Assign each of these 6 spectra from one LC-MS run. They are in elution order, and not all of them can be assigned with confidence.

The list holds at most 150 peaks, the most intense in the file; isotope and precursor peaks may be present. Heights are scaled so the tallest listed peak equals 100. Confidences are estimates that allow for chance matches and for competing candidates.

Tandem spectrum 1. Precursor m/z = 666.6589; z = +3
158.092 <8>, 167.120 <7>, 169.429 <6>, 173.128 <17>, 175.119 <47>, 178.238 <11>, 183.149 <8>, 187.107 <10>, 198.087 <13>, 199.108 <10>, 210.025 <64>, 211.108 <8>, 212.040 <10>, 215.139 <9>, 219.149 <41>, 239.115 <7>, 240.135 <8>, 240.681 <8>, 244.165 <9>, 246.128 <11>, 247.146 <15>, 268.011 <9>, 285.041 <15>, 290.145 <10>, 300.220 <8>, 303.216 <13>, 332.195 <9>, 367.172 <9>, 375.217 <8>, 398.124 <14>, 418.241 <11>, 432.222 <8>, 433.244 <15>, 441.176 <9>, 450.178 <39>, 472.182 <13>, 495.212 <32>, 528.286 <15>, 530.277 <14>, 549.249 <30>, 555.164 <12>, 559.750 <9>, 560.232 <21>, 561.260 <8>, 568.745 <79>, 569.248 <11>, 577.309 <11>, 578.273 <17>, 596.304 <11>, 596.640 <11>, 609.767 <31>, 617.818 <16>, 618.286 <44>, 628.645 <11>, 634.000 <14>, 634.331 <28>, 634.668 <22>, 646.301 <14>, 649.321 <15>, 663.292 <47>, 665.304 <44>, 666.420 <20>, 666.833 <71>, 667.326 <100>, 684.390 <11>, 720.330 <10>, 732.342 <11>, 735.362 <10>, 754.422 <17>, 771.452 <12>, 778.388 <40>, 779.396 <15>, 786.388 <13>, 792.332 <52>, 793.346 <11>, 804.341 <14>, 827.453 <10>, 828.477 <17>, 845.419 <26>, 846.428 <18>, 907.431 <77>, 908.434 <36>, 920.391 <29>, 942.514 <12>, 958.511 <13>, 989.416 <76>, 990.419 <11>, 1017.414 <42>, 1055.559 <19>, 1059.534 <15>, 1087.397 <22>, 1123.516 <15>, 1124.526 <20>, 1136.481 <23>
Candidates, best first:
1. LPTHQAQS[Phospho]PGFAHITGQK (fairly high, 90%)
Protein match: Double zinc ribbon and ankyrin repeat-containing protein 1 (Dzank1, Q8C008)
Peaks accounted for: 549.25 is b10++; 634.33 is precursor-H3PO4+++ 13C; 845.42 is b8-H3PO4; 634.67 is precursor-H3PO4+++ 13C2; 1055.56 is y10; 846.43 is b8-H3PO4 13C; 754.42 is y7; 528.29 is y10++; 433.24 is y4; 634.00 is precursor-H3PO4+++; 958.51 is y9; 577.31 is b5; 332.20 is y3; 183.15 is a2

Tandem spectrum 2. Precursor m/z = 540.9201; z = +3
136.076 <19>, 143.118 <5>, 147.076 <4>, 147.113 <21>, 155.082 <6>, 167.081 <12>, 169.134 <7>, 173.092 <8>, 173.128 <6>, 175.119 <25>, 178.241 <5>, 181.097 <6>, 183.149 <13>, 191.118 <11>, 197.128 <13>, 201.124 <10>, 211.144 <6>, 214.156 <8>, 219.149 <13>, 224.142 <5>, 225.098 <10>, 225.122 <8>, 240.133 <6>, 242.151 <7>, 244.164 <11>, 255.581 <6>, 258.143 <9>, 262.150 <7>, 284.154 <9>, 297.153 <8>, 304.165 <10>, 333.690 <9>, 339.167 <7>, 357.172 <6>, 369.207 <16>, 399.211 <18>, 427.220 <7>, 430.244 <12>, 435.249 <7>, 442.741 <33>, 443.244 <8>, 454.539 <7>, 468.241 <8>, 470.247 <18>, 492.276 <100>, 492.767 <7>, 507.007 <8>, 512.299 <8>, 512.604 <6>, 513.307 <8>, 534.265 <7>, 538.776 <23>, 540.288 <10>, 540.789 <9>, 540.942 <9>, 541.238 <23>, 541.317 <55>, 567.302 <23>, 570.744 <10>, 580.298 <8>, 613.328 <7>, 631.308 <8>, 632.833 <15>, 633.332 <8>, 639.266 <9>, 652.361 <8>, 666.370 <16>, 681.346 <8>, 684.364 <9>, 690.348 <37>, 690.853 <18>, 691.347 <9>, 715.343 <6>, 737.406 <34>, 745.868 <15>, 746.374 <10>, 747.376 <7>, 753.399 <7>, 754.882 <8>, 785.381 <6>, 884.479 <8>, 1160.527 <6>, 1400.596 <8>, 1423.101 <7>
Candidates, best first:
1. ISYT[Phospho]PPESPVASHR (high, 98%)
Protein match: Transcription factor ETV6 (Etv6, P97360)
Peaks accounted for: 175.12 is y1; 538.78 is y10++; 136.08 is Y immonium; 470.25 is y4; 399.21 is y3; 666.37 is y6; 201.12 is b2; 333.69 is y6++; 580.30 is y11-H3PO4++; 753.40 is y7; 173.13 is a2

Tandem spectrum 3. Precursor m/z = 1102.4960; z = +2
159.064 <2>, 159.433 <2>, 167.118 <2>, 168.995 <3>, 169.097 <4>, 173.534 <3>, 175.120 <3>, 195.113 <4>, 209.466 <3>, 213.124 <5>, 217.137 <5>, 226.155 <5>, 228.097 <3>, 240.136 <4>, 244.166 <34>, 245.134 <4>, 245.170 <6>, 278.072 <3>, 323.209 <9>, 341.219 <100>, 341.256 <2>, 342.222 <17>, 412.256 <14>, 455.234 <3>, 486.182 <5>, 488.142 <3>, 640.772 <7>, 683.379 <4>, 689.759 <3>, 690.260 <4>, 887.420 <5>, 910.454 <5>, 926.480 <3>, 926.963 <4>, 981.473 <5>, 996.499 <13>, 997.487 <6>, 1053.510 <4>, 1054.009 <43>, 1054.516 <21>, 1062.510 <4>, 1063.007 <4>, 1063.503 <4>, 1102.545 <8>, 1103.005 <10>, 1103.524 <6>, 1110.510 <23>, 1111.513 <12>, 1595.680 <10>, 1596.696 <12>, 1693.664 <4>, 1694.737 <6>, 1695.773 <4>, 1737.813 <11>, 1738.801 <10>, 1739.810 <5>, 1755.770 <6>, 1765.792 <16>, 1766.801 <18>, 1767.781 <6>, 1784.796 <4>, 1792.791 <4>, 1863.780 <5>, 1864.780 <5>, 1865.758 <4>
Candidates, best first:
1. IMAPPERDMS[Phospho]PSEGDVAPPK (fairly high, 90%)
Protein match: Capping protein inhibiting regulator of actin like (Cracdl, E9Q3M9)
Peaks accounted for: 341.22 is y3; 244.17 is y2; 1110.51 is b10-H3PO4; 1766.80 is b17-H3PO4 13C; 342.22 is y3 13C; 1765.79 is b17-H3PO4; 412.26 is y4; 996.50 is y10; 1111.51 is b10-H3PO4 13C; 1596.70 is b15-H3PO4 13C; 1595.68 is b15-H3PO4; 323.21 is y3-H2O; 245.17 is y2 13C; 1694.74 is y15; 910.45 is b8; 226.16 is y2-H2O; 1864.78 is b17 13C; 217.14 is a2; 486.18 is internal PSEGD; 1863.78 is b17; 1053.51 is precursor-H3PO4++; 1693.66 is b15; 195.11 is internal PP; 245.13 is b2; 169.10 is internal AP; 683.38 is y7; 167.12 is internal PP-CO

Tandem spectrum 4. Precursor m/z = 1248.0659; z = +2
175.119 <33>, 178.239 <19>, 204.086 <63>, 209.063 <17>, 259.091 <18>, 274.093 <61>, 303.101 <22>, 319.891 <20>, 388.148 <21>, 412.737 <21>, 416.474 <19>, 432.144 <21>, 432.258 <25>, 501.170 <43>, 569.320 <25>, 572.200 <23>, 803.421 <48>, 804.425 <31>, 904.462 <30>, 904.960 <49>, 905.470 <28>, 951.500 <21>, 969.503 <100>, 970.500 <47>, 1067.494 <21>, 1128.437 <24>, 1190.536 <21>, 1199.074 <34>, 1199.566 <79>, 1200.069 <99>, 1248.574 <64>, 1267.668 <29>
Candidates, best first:
1. [Acetyl]-MEESAPVESQGQLPS[Phospho]PHHGSLR (fairly high, 90%)
Protein match: Transmembrane protein 169 (Tmem169, Q8BG50)
Peaks accounted for: 969.50 is y9-H3PO4; 1200.07 is precursor-H3PO4++ 13C2; 1199.57 is precursor-H3PO4++ 13C; 904.96 is y17-H3PO4++ 13C; 803.42 is y7; 970.50 is y9-H3PO4 13C; 501.17 is b4-H2O; 1199.07 is precursor-H3PO4++; 175.12 is y1; 804.43 is y7 13C; 904.46 is y17-H3PO4++; 1267.67 is y12-H3PO4; 569.32 is y5; 432.26 is y4; 572.20 is b5-H2O; 303.10 is b2; 1067.49 is y9; 432.14 is b3; 259.09 is internal EE

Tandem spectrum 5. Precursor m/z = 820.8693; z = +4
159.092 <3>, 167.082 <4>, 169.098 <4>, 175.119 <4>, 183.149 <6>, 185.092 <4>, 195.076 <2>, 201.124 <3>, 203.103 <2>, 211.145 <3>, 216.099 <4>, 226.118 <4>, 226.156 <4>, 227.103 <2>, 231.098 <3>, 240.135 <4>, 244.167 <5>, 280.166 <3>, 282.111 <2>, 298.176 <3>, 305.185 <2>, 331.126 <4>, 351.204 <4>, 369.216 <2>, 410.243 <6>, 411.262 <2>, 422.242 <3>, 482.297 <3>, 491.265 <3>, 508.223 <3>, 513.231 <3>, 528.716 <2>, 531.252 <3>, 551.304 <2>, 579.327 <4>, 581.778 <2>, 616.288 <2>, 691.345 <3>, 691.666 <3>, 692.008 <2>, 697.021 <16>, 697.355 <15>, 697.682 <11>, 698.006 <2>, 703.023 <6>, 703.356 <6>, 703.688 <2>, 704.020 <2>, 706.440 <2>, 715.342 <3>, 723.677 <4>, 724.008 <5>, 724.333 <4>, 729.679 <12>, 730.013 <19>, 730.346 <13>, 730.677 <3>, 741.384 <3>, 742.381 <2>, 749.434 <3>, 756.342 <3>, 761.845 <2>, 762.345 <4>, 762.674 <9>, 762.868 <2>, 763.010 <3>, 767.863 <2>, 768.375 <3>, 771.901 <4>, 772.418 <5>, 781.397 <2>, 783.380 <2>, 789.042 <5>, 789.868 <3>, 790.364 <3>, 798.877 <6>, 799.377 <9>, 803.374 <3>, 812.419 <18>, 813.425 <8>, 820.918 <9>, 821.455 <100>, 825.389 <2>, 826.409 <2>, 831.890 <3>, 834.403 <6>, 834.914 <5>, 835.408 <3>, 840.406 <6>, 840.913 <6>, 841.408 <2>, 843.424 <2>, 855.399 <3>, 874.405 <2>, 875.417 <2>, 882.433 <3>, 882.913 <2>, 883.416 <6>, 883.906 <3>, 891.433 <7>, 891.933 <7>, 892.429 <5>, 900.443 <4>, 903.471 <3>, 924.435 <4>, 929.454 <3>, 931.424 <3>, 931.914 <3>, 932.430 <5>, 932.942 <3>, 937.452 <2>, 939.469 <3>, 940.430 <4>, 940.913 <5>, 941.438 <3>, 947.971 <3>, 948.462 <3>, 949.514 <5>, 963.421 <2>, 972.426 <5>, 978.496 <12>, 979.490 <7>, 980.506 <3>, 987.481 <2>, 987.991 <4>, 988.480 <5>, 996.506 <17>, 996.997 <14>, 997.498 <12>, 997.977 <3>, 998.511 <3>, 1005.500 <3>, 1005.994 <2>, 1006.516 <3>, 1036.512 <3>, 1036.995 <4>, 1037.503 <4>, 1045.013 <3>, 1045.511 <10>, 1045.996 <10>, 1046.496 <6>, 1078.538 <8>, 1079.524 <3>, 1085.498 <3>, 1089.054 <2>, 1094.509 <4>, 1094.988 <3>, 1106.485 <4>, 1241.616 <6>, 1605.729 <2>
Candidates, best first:
1. APISLSQDPS[Phospho]PPLNGSTTSC[Carbamidomethyl]GPDRRTPS[Phospho]PK (low, 40%)
2. APISLSQDPSPPLNGSTTS[Phospho]C[Carbamidomethyl]GPDRRTPS[Phospho]PK (very low, 10%)
3. APISLSQDPSPPLNGS[Phospho]TTSC[Carbamidomethyl]GPDRRTPS[Phospho]PK (very low, 5%)
4. APISLSQDPSPPLNGSTT[Phospho]SC[Carbamidomethyl]GPDRRTPS[Phospho]PK (very low, 5%)
Peaks accounted for under the best match: 812.42 is b8; 978.50 is b10-H3PO4; 1046.00 is y19-NH3++; 813.43 is b8 13C; 1046.50 is y19-NH3++ 13C; 410.24 is y4-H3PO4; 244.17 is y2; 940.91 is y17-NH3++; 1094.51 is y20-NH3++; 940.43 is y17-H2O++; 169.10 is b2; 900.44 is y17-H3PO4++; 351.20 is b4-H2O; 226.16 is y2-H2O; 1005.50 is y19-H3PO4++; 1036.51 is y8; 508.22 is y4; 482.30 is b5; 903.47 is y7-H2O; 369.22 is b4; 1005.99 is y19-H3PO4++ 13C; 843.42 is y16-H3PO4++

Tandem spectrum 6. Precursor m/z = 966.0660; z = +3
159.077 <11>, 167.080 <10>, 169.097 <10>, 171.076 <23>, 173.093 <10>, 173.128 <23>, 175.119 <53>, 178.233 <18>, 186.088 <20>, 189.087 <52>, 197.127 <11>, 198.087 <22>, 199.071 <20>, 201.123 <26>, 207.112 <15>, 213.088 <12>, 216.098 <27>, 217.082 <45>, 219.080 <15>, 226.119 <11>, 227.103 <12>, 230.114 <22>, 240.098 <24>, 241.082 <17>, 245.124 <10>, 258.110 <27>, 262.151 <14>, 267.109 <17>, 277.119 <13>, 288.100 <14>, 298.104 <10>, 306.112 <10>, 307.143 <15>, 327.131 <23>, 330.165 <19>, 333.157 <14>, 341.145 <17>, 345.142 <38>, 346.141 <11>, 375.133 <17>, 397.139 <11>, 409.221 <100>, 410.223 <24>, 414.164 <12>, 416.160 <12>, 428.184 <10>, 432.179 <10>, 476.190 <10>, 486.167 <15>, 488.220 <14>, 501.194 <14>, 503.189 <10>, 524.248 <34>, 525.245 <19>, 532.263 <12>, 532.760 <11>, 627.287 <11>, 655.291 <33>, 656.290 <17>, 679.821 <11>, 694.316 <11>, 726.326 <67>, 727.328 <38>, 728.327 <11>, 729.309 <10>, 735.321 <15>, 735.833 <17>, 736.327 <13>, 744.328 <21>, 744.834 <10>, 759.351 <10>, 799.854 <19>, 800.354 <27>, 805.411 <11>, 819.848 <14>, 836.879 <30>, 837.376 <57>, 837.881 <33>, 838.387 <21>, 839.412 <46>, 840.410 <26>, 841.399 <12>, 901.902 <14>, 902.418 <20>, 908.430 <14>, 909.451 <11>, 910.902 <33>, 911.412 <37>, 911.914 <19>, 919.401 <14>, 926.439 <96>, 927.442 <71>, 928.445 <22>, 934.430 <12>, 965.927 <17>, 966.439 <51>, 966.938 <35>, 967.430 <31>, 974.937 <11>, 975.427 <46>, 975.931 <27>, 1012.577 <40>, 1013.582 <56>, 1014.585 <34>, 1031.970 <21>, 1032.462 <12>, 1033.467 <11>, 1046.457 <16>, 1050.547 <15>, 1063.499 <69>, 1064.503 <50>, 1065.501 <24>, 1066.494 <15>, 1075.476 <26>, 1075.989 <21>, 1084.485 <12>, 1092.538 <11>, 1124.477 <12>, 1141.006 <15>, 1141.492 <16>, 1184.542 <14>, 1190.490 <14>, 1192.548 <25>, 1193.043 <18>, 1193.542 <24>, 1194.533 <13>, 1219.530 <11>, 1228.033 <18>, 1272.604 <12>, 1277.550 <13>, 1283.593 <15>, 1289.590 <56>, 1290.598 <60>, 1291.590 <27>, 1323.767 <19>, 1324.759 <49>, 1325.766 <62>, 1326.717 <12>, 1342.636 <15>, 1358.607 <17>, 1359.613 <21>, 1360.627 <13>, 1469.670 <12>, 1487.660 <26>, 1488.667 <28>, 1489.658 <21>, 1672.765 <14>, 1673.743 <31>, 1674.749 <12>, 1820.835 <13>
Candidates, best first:
1. SEQSSMSIEFGQES[Phospho]PEHSLAMDFSR (high, 99%)
Protein match: Microtubule-associated protein 1B (Map1b, P14873)
Peaks accounted for: 409.22 is y3; 926.44 is y8; 927.44 is y8 13C; 1063.50 is y9; 726.33 is y6; 1290.60 is y11 13C; 837.38 is y15-H3PO4++ 13C; 1289.59 is y11; 175.12 is y1; 189.09 is a2; 1064.50 is y9 13C; 839.41 is y7; 217.08 is b2; 345.14 is b3; 727.33 is y6 13C; 524.25 is y4; 837.88 is y15-H3PO4++ 13C2; 655.29 is y5; 836.88 is y15-H3PO4++; 1488.67 is y13-H3PO4 13C; 840.41 is y7 13C; 1487.66 is y13-H3PO4; 1192.55 is y10; 1193.54 is y10 13C; 410.22 is y3 13C; 1065.50 is y9 13C2; 327.13 is b3-H2O; 928.45 is y8 13C2; 838.39 is y15-H3PO4++ 13C3; 744.33 is y13-H3PO4++; 1489.66 is y13-H3PO4 13C2; 1359.61 is y12-H3PO4 13C; 199.07 is b2-H2O; 330.17 is internal SIE; 656.29 is y5 13C; 1358.61 is y12-H3PO4; 501.19 is b5-H2O; 262.15 is y2; 1672.77 is y15-H3PO4; 333.16 is internal FGQ; 288.10 is internal SSM-H2O; 908.43 is y8-H2O; 1360.63 is y12-H3PO4 13C2; 414.16 is b4-H2O; 532.26 is y9++; 679.82 is y12-H3PO4++; 974.94 is y17-H3PO4++; 728.33 is y6 13C2; 532.76 is y9++ 13C; 245.12 is y2-NH3; 432.18 is b4; 306.11 is internal SSM; 744.83 is y13-H3PO4++ 13C

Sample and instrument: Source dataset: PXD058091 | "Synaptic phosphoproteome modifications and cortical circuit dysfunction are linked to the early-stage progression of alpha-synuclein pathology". Taxonomy: Mus musculus. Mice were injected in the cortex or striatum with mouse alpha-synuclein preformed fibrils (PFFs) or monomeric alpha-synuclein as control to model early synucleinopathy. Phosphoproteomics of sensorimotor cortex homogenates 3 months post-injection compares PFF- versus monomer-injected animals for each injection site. Proteins were subjected to digestion with trypsin. Peptides were fragmented with HCD and the spectra were recorded on Orbitrap Fusion Lumos.